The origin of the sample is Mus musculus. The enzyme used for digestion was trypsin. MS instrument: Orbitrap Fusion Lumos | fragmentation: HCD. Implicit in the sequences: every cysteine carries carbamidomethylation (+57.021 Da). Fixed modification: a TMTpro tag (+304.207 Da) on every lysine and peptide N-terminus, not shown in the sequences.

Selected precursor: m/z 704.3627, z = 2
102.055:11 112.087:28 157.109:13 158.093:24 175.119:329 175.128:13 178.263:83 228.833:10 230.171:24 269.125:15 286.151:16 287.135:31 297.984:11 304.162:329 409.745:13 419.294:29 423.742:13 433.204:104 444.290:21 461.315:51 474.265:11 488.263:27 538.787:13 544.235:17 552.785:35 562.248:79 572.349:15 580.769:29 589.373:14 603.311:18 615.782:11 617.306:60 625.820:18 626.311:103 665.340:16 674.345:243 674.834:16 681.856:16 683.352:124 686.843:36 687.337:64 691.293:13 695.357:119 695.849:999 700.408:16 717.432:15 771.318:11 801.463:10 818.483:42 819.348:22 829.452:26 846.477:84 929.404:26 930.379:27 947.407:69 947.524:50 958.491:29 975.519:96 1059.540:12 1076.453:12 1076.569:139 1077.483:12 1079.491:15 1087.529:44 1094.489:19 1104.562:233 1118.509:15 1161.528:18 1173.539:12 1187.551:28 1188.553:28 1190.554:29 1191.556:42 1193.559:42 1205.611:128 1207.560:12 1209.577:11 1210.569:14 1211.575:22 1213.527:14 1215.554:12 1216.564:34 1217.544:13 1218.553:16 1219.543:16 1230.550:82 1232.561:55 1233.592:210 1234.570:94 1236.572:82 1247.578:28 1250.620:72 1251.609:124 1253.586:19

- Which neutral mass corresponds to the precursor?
  Neutral mass = 2 × (m/z − 1.00728) = 1406.711 Da.

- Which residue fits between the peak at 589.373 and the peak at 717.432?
  The peaks are 128.059 apart, matching glutamine (Q) with residue mass 128.059.

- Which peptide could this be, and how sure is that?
  #1 RQQEEEER, probability 99%

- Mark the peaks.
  [(102.06, "immonium E"), (112.09, "immonium R-NH3"), (157.11, "y1-H2O"), (158.09, "y1-NH3"), (175.12, "y1"), (286.15, "y2-H2O"), (287.14, "y2-NH3"), (304.16, "y2"), (423.74, "b4²⁺"), (433.20, "y3"), (461.32, "b1"), (488.26, "b5²⁺"), (544.24, "y4-H2O"), (552.79, "b6²⁺"), (562.25, "y4"), (572.35, "b2-NH3"), (589.37, "b2"), (617.31, "b7²⁺"), (691.29, "y5"), (695.36, "precursor-H2O²⁺"), (695.85, "precursor-NH3²⁺"), (700.41, "b3-NH3"), (717.43, "b3"), (818.48, "a4"), (819.35, "y6"), (829.45, "b4-NH3"), (846.48, "b4"), (929.40, "y7-H2O"), (930.38, "y7-NH3"), (947.41, "y7"), (947.52, "a5"), (958.49, "b5-NH3"), (975.52, "b5"), (1076.57, "a6"), (1087.53, "b6-NH3"), (1104.56, "b6")]